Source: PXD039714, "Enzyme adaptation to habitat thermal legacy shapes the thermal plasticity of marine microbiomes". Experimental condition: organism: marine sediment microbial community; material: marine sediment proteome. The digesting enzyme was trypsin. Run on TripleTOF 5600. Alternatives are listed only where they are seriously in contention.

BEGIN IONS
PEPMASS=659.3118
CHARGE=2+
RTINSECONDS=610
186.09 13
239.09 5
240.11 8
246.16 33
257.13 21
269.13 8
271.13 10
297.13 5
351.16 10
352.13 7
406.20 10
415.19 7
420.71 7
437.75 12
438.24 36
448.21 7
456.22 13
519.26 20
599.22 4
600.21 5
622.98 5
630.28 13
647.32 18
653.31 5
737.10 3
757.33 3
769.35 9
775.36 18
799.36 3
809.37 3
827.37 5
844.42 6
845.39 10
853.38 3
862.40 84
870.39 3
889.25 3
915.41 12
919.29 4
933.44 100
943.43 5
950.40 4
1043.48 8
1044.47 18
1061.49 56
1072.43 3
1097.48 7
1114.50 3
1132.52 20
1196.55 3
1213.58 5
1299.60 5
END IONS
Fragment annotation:
| m/z | ion |
|---|---|
| 246.16 | y2+ |
| 448.21 | y4+ |
| 519.26 | y5+ |
| 647.32 | y6+ |
| 775.36 | y7+ |
| 862.40 | y8+ |
| 933.44 | y9+ |
| 1061.49 | y10+ |
| 1132.52 | y11+ |
| 186.09 | b2+ |
| 257.13 | b3+ |
| 456.22 | b5+ |
| 799.36 | b8+ |
| 630.28 | y6-NH3+ |
| 915.41 | y9-H2O+ |
| 1043.48 | y10-H2O+ |
| 1044.47 | y10-NH3+ |
| 653.31 | b7-H2O+ |
| 853.38 | b9-NH3+ |
| 415.19 | internal QASQ |
Match: NAAQASQQASDAR
Assignment confidence: 99%
Next best: none found
Molecular formula: C50H84N20O22
Monoisotopic mass: 1316.6069 Da
Error: +1.6 ppm
Intensity explained: 68%
Bonds covered: 9 of 12
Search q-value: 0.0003
Order taken from the database: N1-A2, S10-D11, A12-R13